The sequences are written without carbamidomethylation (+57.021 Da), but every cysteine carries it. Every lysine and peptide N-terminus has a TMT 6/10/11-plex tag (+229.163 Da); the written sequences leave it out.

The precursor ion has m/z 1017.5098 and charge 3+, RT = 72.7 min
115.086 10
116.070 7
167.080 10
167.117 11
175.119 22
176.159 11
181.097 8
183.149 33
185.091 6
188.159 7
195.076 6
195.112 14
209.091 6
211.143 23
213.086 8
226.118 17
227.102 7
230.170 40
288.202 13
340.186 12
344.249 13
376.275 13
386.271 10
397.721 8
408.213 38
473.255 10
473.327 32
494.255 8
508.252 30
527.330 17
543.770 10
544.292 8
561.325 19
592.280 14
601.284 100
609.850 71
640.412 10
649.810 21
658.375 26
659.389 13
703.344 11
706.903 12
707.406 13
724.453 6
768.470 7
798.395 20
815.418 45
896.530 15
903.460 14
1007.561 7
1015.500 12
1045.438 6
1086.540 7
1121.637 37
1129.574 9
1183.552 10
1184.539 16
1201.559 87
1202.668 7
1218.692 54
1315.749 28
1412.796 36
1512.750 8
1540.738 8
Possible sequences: {"REGAGDAEADPLEPPPPQQQLGLS(ph)LR": "near certain"}
PTMs: phosphorylation on S24 | Elemental formula: C125[13C]4H210N36[15N]O46P | Theoretical neutral mass: 3049.5073 Da | Error: +0.1 ppm | Bonds covered: 9 of 25 | Organism: Homo sapiens
Peak annotations: {"PP-CO internal": 167.117, "y1": 175.119, "PL-CO internal": 183.149, "DP-CO internal": 185.091, "PP internal": 195.112, "EP-H2O internal": 209.091, "PL internal": 211.143, "DP internal": 213.086, "PQ internal": 226.118, "EP internal": 227.102, "intact tag": 230.170, "y2": 288.202, "PLE internal": 340.186, "b1": 386.271, "b6++": 408.213, "b8++": 508.252, "y5-H3PO4": 527.330, "b9++": 543.770, "y10-H3PO4++": 561.325, "b10-H2O++": 592.280, "b10++": 601.284, "y11-H3PO4++": 609.850, "y6-H3PO4": 640.412, "b11++": 649.810, "y12-H3PO4++": 658.375, "y13-H3PO4++": 706.903, "y13-H3PO4++ M+1": 707.406, "y7-H3PO4": 768.470, "b6-NH3": 798.395, "b6": 815.418, "y8-H3PO4": 896.530, "b8": 1015.500, "b9": 1086.540, "y10-H3PO4": 1121.637, "b10-H2O": 1183.552, "b10-NH3": 1184.539, "b10": 1201.559, "y11-H3PO4": 1218.692, "y12-H3PO4": 1315.749, "y13-H3PO4": 1412.796, "a13": 1512.750, "b13": 1540.738}

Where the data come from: Organism of origin: Homo sapiens. Recorded for this sample: strain: KKU-100; material: biliary tract cancer cells; extract: IMAC phosphopeptide enrichment. The protease used was trypsin. Instrument used: Q Exactive.